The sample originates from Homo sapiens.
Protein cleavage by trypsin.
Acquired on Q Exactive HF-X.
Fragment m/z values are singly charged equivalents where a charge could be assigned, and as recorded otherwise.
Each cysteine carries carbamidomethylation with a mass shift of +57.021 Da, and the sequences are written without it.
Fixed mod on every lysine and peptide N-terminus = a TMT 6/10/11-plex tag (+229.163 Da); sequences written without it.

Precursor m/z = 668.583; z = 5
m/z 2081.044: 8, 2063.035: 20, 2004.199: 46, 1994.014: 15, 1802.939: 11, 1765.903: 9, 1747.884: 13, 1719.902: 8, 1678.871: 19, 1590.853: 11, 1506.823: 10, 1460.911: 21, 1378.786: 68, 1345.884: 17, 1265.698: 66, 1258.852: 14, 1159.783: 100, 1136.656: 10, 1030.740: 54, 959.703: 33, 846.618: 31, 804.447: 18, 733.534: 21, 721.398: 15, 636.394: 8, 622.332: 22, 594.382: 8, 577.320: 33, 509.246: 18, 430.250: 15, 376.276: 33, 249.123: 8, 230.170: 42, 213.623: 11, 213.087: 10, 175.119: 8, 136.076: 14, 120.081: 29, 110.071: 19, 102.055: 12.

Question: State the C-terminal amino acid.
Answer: Lysine (K)

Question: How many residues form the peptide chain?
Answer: Peptide length = 22 residues.

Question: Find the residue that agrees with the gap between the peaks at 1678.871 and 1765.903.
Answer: The interval measures 87.032 and matches serine (S), residue mass 87.032.

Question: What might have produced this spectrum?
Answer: EAFLNTEDKGDSLDSVEALIKK - 99%

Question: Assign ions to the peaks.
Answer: [(102.055, "E immonium"), (120.081, "F immonium"), (230.170, "whole tag"), (376.276, "y1+"), (430.250, "b2+"), (577.320, "b3+"), (733.534, "y2+"), (804.447, "b5+"), (846.618, "y3+"), (959.703, "y4+"), (1030.740, "y5+"), (1159.783, "y6+"), (1258.852, "y7+"), (1345.884, "y8+"), (1460.911, "y9+"), (1506.823, "b9+"), (1678.871, "b11+"), (1747.884, "b12-H2O+"), (1765.903, "b12+"), (1994.014, "b14+"), (2063.035, "b15-H2O+"), (2081.044, "b15+")]

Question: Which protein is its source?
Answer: Spectrin alpha chain, non-erythrocytic 1 (SPTAN1, Q13813), residues 1465 to 1486.

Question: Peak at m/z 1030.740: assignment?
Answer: m/z 1030.740 is identified as y5+, representing the last 5 residues (ALIKK), charge 1+.